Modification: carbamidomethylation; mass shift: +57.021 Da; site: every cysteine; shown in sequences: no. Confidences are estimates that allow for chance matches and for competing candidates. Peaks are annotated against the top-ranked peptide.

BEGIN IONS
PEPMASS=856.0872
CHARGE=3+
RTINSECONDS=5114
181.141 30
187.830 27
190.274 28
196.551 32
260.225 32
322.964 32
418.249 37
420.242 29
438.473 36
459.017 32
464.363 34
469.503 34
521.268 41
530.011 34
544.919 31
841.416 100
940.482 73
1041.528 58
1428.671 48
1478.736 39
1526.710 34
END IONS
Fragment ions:
420.242,y4
1428.671,y13
841.416,b8
940.482,b9 +V
1041.528,b10 +T
521.268,b10^2
Best match: RSQSEGPVVTPSGDIEMQTFSVSK, 60%

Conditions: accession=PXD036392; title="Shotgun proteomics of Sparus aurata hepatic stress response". This one is from Sparus aurata. Experimental condition: material: liver; trial: net handling; time: 45 days. Peptides were produced with trypsin as the protease. Acquisition was done on Q Exactive.